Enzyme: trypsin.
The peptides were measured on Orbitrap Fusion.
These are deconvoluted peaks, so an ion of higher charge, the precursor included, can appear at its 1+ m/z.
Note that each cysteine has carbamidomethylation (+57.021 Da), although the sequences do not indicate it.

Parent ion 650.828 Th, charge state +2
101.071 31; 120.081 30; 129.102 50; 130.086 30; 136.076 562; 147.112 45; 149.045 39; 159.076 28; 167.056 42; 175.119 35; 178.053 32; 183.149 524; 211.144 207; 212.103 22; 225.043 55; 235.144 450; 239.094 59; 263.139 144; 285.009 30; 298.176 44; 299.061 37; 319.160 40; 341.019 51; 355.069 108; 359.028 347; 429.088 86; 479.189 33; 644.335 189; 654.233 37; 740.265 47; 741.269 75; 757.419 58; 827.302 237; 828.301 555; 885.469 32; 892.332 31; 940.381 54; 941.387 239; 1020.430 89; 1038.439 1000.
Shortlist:
  ASADAQLPEGVSR 0.90
Modified residues: none; Calculated monoisotopic mass: 1299.6419 Da; Backbone bonds with an ion: 5 of 12; Observed mass: 1299.641 Da; Order taken from the database: A1-S2, A3-A5, P8-S12
Labelled peaks:
644.335  y6
757.419  y7
175.119  y1
885.469  y8
101.071  immonium Q
159.076  b2
212.103  b3-H2O